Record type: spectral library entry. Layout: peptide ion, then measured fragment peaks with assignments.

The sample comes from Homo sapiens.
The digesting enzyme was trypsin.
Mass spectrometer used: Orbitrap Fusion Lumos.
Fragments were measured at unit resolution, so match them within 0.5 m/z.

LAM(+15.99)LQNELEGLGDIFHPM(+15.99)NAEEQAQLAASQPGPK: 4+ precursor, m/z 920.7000
(129.06 13)
(135.98 14)
(147.12 8) y1
(155.03 8)
(185.03 8) b2
(186.16 8)
(186.95 6)
(197.05 6)
(199.08 8)
(200.00 10)
(201.12 7)
(218.95 7)
(225.10 7)
(226.08 15) y2-H2O
(228.03 8)
(240.02 14)
(242.05 11)
(243.06 7)
(244.08 30) y2
(245.10 6)
(249.03 6)
(258.10 6)
(268.03 7)
(278.00 9)
(284.07 7)
(286.05 6)
(296.15 6)
(300.97 18) y3
(310.05 6)
(312.00 6)
(313.12 9)
(332.12 28) b3
(333.22 6)
(340.10 6)
(341.17 7)
(343.25 6)
(355.25 6)
(356.10 6)
(372.12 6)
(374.21 6)
(387.11 6)
(389.09 11)
(397.21 6)
(398.18 100) y4
(399.12 19) y4 iso1
(400.03 7)
(408.24 6)
(409.36 6)
(445.12 11) b4
(448.08 7)
(457.97 9)
(459.03 8)
(460.05 7)
(468.49 6)
(485.02 6)
(489.81 6)
(509.15 15) y5-NH3
(510.30 12)
(526.05 6) y5
(527.09 6)
(557.12 6)
(558.20 7)
(559.10 6)
(567.20 7)
(573.21 11) b5
(581.14 6)
(585.08 7)
(613.08 19) y6
(614.12 8) y6 iso1
(621.15 8)
(638.58 7)
(642.23 7)
(670.13 8) b6-NH3
(671.96 6)
(684.22 35) y7
(685.14 17) y7 iso1
(686.12 6)
(688.17 7)
(689.09 8)
(715.43 6)
(740.19 10)
(755.23 58) y8
(756.28 28) y8 iso1
(757.18 12)
(781.16 7)
(798.99 10)
(816.19 12) b7
(817.17 6) b7 iso1
(846.40 6)
(851.22 6)
(868.21 20) y9
(869.28 18)
(933.29 6)
(996.35 11) y10
(997.20 6) y10 iso1
(1059.28 7)
(1115.14 6)
(1117.86 7)
(1171.42 8)
(1179.21 7)
Certainty: 99%